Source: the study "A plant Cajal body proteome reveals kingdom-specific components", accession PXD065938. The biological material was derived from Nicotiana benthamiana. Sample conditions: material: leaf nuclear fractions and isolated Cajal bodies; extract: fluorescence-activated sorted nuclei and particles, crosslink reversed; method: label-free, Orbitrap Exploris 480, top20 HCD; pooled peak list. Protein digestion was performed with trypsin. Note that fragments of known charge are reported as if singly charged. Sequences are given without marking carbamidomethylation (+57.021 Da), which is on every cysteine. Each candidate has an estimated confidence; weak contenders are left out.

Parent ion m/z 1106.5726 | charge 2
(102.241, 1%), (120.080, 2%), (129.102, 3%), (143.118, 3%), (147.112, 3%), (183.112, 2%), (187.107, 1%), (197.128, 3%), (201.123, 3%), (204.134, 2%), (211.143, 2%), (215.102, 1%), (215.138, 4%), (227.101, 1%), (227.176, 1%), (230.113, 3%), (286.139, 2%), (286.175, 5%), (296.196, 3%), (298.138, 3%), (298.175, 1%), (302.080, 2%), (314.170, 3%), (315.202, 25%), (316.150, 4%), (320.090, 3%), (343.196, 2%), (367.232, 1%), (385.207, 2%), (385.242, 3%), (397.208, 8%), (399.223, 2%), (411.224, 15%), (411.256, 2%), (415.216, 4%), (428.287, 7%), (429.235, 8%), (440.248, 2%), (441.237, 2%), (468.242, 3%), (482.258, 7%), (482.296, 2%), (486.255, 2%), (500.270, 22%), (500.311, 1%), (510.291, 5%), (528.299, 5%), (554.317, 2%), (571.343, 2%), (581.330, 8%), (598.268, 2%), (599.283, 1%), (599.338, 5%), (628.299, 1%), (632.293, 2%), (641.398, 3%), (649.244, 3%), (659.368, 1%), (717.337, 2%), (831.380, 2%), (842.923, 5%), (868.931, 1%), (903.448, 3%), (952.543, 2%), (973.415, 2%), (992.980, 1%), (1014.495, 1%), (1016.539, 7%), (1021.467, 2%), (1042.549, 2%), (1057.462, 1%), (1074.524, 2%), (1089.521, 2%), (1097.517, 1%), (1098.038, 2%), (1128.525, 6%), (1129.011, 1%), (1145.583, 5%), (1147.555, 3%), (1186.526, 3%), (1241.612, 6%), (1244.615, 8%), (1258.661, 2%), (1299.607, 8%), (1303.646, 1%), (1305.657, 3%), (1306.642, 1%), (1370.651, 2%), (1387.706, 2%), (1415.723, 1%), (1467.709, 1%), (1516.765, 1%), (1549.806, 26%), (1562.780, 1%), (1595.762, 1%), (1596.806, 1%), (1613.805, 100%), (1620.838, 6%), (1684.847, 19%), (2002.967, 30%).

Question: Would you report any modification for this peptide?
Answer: Yes, the peptide is modified: oxidation on M13.

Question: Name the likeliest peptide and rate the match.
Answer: VDVTLAPEELELM(ox)DNVLPAK - 0.99

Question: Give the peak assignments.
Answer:
  1613.805 y14
  1549.806 y14-CH4SO
  315.202 y3
  1684.847 y15
  411.224 int LAPE
  397.208 b4-H2O
  581.330 b6-H2O
  429.235 int DVTL
  428.287 y4
  1016.539 y9
  1620.838 y15-CH4SO
  1145.583 y10
  510.291 b5-H2O
  842.923 y15++
  528.299 b5
  599.338 b6
  286.175 a3
  415.216 b4
  316.150 int DVT
  215.138 int TL
  147.112 y1
  298.138 int APE
  129.102 y1-H2O
  201.123 y2-NH3
  641.398 y6
  385.242 int VTLA
  314.170 b3
  197.128 int TL-H2O
  903.448 y8
  1258.661 y11
  571.343 a6
  1387.706 y12
  598.268 int PEELE
  211.143 int LP
  952.543 y9-CH4SO
  411.256 y4-NH3
  227.101 int PE
  215.102 b2
  187.107 a2
  1516.765 y13
  298.175 y3-NH3